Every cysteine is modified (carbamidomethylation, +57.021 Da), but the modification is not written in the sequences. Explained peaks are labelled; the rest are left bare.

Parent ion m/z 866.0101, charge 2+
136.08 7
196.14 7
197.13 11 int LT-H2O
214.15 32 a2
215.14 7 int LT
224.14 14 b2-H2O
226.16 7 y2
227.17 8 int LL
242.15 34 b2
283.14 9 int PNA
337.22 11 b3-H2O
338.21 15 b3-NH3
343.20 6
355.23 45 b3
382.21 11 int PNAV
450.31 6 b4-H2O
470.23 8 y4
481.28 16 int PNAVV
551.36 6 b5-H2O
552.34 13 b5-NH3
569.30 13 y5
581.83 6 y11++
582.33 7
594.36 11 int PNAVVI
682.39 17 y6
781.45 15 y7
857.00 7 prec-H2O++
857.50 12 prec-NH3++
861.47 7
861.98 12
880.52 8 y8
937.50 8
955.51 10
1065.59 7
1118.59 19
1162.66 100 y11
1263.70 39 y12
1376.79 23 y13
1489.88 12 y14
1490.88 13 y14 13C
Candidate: QLLLTPNAVVIVEDAK[Label:13C(6)15N(2)] - 0.99
Modified residues: a heavy SILAC label on K16
Mass error: -0.7 ppm
Bond coverage: 10 of 15
Protein match: Unconventional myosin-Ic (MYO1C, O00159)
Precursor neutral mass: 1730.006 Da
Order taken from the database: Q1-L2, P6-A8, E13-D14, A15-K16

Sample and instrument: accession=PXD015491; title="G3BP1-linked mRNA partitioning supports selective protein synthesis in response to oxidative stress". The origin of the sample is Homo sapiens. Recorded for this sample: strain: PC-3; material: cells; extract: streptavidin pull-down of APEX-biotinylated proteins; silac mix: light empty-vector APEX control and heavy APEX-G3BP1. Proteins were cut into peptides with trypsin. The spectra come from Orbitrap Fusion Lumos, and fragmentation was by HCD.